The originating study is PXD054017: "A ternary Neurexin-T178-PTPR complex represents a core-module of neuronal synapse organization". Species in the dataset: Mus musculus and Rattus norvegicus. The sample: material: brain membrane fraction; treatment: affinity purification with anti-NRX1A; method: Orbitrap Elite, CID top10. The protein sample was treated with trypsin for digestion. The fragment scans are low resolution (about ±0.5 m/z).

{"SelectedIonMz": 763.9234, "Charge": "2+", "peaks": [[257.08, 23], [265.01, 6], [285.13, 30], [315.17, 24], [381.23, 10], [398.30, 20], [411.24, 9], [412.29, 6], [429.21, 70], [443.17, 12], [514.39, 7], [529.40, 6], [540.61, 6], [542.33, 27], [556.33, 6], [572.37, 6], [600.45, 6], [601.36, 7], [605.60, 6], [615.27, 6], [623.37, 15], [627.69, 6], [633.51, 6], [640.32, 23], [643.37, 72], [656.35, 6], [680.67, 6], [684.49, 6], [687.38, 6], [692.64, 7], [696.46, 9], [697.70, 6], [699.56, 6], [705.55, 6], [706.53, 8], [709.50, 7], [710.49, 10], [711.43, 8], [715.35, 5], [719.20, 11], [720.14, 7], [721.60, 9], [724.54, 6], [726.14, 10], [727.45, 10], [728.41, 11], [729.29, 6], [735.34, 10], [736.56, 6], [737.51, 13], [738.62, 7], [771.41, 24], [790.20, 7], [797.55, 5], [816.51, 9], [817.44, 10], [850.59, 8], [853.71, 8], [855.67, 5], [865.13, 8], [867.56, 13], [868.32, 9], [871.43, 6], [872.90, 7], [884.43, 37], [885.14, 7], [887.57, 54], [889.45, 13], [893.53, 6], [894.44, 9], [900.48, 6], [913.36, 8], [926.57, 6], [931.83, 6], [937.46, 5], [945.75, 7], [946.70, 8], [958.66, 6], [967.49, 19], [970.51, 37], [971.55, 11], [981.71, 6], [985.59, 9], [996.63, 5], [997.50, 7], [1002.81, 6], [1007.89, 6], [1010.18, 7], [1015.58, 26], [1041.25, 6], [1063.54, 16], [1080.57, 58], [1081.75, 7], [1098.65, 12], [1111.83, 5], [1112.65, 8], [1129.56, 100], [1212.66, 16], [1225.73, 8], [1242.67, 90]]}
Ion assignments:
315.17 y3
429.21 y4
542.33 y5
643.37 y6
887.57 y8
1015.58 y9
1129.56 y10
1242.67 y11
285.13 b2
398.30 b3
640.32 b5
771.41 b6
884.43 b7
985.59 b8
1098.65 b9
1212.66 b10
411.24 y4-H2O
997.50 y9-H2O
1112.65 y10-NH3
381.23 b3-NH3
623.37 b5-NH3
967.49 b8-H2O
1080.57 b9-H2O
257.08 a2
1081.75 b9-H2O isotope
What it could be:
#1 (cam)-NLINQMLTINPAK: 0.70
Precursor neutral mass: 1525.832 Da